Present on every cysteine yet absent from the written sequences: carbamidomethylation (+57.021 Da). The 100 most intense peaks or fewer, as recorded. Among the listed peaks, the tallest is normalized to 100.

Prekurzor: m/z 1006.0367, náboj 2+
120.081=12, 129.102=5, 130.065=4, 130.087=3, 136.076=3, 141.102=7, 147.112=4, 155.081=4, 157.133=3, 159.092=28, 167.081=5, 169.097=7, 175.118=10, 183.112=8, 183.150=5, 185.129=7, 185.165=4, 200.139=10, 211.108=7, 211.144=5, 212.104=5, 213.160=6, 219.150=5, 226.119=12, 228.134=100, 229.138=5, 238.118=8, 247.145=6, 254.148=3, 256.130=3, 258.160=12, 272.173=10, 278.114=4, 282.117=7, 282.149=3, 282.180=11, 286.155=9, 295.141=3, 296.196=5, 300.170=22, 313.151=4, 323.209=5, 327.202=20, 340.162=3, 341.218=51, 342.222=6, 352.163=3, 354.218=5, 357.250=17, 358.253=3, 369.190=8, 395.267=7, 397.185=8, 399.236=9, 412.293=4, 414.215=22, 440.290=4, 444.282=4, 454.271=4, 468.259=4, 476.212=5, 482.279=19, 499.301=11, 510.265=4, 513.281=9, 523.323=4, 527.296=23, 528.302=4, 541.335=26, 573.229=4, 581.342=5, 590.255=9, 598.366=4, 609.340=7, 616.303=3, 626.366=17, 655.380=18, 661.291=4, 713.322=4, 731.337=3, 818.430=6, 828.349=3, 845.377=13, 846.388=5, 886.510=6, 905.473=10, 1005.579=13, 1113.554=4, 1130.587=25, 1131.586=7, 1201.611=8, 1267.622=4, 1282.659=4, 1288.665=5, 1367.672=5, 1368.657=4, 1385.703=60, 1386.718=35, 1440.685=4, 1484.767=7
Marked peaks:
y1+ 147.112
y3+ 357.250
y4+ 444.282
y5+ 541.335
y6+ 655.380
y7+ 818.430
y8+ 905.473
y10+ 1130.587
y11+ 1201.611
y12+ 1288.665
y13+ 1385.703
y14+ 1484.767
b2+ 228.134
b3+ 341.218
b4+ 527.296
b5+ 626.366
y1-H2O+ 129.102
y1-NH3+ 130.087
y5-H2O+ 523.323
y10-NH3+ 1113.554
b2-NH3+ 211.108
b3-H2O+ 323.209
b4-NH3+ 510.265
b5-NH3+ 609.340
a2+ 200.139
a4+ 499.301
internal-AP-CO 141.102
internal-AP 169.097
internal-PL-CO 183.150
internal-PL 211.144
internal-NP 212.104
internal-PQ 226.119
internal-PSA-H2O 238.118
internal-PSA 256.130
internal-WV-CO 258.160
internal-LW-CO 272.173
internal-YN 278.114
internal-WV 286.155
internal-PQS-H2O 295.141
internal-LW 300.170
internal-PQS 313.151
internal-NLW 414.215
internal-PQSY 476.212
internal-NLWV 513.281
internal-PQSYN 590.255
imm(Y) 136.076
imm(W) 159.092
b2+ M+1 229.138
b3+ M+1 342.222
y3+ M+1 358.253
b4+ M+1 528.302
y10+ M+1 1131.586
y13+ M+1 1386.718
Leading candidate: LNLWVPSAPQSYNPSPLK
Confidence: very strong, 99%
Alternatives: none in contention
Modified residues: none; Monoisotopic mass: 2010.0575 Da; Cleavages seen: 14 of 17; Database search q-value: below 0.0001; Order not fixed by the main ion series: L1-N2, P9-Q10, P16-L17

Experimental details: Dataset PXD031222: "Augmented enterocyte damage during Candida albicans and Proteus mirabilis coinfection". Species listed for the study: Candida albicans and Proteus mirabilis HI4320. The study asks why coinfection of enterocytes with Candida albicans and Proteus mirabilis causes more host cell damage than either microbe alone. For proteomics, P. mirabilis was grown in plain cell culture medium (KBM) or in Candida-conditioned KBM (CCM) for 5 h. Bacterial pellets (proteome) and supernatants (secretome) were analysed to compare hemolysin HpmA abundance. Sample details: strain: HI4320; medium: KBM cell culture medium; treatment: none (unconditioned medium); time: 5 h. Proteins were cut into peptides with trypsin. MS used: Q Exactive HF.